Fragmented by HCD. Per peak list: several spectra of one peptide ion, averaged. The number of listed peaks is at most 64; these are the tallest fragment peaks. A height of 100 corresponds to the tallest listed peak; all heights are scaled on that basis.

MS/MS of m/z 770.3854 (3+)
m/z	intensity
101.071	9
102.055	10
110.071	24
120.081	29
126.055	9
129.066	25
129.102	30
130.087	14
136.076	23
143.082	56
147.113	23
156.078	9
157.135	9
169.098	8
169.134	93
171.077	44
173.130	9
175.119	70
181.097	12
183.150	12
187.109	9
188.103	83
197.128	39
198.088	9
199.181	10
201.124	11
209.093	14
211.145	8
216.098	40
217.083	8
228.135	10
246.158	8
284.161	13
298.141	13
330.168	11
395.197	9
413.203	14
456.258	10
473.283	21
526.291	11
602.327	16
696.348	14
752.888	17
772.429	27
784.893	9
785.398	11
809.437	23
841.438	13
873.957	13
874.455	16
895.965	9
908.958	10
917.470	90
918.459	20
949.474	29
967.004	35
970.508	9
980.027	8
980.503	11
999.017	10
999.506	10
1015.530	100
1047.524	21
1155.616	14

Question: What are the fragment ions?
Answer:
- y1, 175.119
- y2, 246.158
- y4, 473.283
- y5, 602.327
- y7, 772.429
- y14²⁺, 784.893
- y15²⁺, 841.438
- y17²⁺, 949.474
- y18²⁺, 999.017
- y19²⁺, 1047.524
- b2, 216.098
- y4-NH3, 456.258
- y14-CH4SO²⁺, 752.888
- y15-CH4SO²⁺, 809.437
- y17-CH4SO²⁺, 917.470
- y18-CH4SO²⁺, 967.004
- y19-CH4SO²⁺, 1015.530
- b2-H2O, 198.088
- b4-NH3, 395.197
- a2, 188.103
- int(PVS), 284.161
- int(SEL), 330.168
- int(PVSE), 413.203
- int(PVSEL), 526.291
- Imm-E, 102.055
- y14²⁺ M+1, 785.398
- y18²⁺ M+1, 999.506

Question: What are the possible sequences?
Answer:
1. NTPVSELITLGENM[Oxidation]GLENLAR + a sodium ion in place of a proton (+21.982 Da) (site open) (0.99)

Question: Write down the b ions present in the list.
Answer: b2.

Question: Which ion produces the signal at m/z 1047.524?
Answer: m/z 1047.524 is y19²⁺: the last 19 residues (PVSELITLGENMGLENLAR), charge 2+.

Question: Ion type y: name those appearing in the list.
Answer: y1, y2, y4, y5, y7, y14, y15, y17, y18 and y19.

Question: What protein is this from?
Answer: Transcription termination factor Rho (rho, P0AG30), residues 8 to 28.